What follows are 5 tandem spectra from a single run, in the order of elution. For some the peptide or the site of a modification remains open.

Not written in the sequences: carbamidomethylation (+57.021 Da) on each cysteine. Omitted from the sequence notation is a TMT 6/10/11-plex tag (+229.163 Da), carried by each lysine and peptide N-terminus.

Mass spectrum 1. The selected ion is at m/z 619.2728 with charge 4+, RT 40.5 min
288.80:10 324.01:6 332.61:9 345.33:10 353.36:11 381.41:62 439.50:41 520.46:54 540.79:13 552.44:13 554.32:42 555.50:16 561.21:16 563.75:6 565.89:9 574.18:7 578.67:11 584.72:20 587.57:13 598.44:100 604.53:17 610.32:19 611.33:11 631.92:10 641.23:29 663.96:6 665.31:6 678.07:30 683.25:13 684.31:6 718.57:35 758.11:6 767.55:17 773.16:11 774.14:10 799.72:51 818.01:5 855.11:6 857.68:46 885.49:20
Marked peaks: y5 (554.32), y6^2+ (353.36), y10^2+ (561.21), y13^2+ (718.57), y15^2+ (857.68), b3^2+ (324.01), b4^2+ (381.41), b6^2+ (520.46), b7^2+ (563.75), b9^2+ (678.07), b11^2+ (799.72), b13^2+ (885.49), y5 M+1 (555.50)
Best hit: MREDYDSVEQDGDEPGPQR with a sodium ion in place of a proton (+21.982 Da) (unlocalised)
Conf.: tentative

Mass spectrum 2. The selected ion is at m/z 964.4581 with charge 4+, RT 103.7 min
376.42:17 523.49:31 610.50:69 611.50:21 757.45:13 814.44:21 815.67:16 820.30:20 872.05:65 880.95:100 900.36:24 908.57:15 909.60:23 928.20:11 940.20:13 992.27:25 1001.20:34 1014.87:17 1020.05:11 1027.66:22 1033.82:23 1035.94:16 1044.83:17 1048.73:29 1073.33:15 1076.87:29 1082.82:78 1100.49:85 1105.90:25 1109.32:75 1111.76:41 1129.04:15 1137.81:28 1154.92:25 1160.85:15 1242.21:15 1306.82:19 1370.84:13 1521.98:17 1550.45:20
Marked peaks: y1 (376.42), y2 (523.49), y3 (610.50), y4 (757.45), y5 (814.44), y13^2+ (820.30), y15^2+ (928.20), y17^2+ (1020.05), y18^2+ (1048.73), b14^2+ (1001.20), b15^2+ (1044.83), b16^2+ (1109.32), b17^2+ (1137.81), b14-H2O^2+ (992.27), b21-H2O^2+ (1370.84), b15-H2O^2+ or b15-NH3^2+ (1035.94), b16-H2O^2+ or b16-NH3^2+ (1100.49), y3 M+1 (611.50)
Best hit: QEEEQDLDGEKGPSSEGPEEED[Dehydrated]GEGFSFK
Conf.: doubtful
Other possibilities: QEEEQDLDGEKGPSSEGPE[Dehydrated]EEDGEGFSFK (doubtful); QEEEQDLDGEKGPSSEGPEEE[Dehydrated]DGEGFSFK (doubtful); QEEEQDLDGEKGPSSEGPEE[Dehydrated]EDGEGFSFK (doubtful)

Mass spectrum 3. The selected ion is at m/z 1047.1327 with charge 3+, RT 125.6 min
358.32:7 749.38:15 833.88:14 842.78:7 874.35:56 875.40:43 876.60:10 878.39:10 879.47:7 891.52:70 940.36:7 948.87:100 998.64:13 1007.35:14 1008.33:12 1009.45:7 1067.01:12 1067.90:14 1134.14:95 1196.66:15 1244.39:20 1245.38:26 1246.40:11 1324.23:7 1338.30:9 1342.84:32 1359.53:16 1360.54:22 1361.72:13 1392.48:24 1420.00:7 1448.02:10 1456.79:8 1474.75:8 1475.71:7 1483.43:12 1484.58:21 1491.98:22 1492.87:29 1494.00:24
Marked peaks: nothing assigned
Best hit: unknown

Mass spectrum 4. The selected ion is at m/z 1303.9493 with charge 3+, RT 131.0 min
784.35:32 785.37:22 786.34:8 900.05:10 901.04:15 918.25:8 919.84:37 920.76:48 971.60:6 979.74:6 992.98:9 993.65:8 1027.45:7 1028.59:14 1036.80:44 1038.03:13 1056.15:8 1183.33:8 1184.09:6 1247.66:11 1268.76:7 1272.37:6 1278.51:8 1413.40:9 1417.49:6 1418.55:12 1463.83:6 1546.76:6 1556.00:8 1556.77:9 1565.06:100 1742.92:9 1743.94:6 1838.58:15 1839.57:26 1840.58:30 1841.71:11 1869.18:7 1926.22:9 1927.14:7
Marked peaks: y6 (784.35), y12 (1417.49), y16 (1838.58), y16^2+ (919.84), b6 (918.25), b13^2+ (900.05), b14^2+ (992.98), b15^2+ (1036.80), b18^2+ (1183.33), b15-H2O^2+ (1027.45)
Best hit: RPYTGNPQYTYNNWSPPVQSNETSN[Deamidated]GYFLER
Conf.: leaning

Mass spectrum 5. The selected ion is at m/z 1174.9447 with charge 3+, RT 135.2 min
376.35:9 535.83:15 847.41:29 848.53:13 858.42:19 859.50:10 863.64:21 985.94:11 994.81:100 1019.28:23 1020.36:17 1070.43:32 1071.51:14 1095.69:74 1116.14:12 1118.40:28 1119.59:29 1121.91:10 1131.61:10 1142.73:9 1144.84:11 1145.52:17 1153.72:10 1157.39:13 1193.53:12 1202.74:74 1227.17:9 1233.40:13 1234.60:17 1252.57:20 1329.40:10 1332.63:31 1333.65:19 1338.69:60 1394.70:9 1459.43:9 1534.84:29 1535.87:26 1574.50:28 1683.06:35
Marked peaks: y1 (376.35), y5 (847.41), y7 (1019.28), y8 (1118.40), y9 (1233.40), y10 (1332.63), y12 (1534.84), y20^2+ (1227.17), b4 (858.42), b6 (1070.43), b6^2+ (535.83), b7 (1157.39), b12^2+ (863.64), b14^2+ (994.81), b16^2+ (1095.69), b17^2+ (1145.52), b18^2+ (1202.74), b19^2+ (1252.57), b21^2+ (1338.69), b23^2+ (1459.43), b25^2+ (1574.50), b14-H2O^2+ (985.94), b21-H2O^2+ (1329.40), y5 M+1 (848.53), b4 M+1 (859.50), y7 M+1 (1020.36), b6 M+1 (1071.51), y10 M+1 (1333.65), y12 M+1 (1535.87)
Best hit: GTLKPDSTHSN[Deamidated]EFDSDVDVGDLQMVK
Conf.: tentative
Other possibilities: GTLKPDSTHSNEFDSDVDVGDLQ[Deamidated]MVK (doubtful); GTLKPDSTHSNEFDSDVDVGDLQMVK at M+1 (doubtful)

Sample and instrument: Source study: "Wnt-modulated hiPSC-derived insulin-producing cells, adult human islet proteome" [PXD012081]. The sample material stems from Homo sapiens. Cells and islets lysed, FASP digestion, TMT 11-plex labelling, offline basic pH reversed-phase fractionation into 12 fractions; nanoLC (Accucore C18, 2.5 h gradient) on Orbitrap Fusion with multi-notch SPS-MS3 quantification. Recorded for this sample: run type: fraction series; material: hiPSC-derived pancreatic endocrine cells and adult pancreatic islets (mixed in TMT pool); extract: basic pH reversed-phase peptide fraction. For digestion, trypsin was used. Acquired on Orbitrap Fusion with CID. Low-resolution MS/MS; allow 0.5 m/z on fragment masses.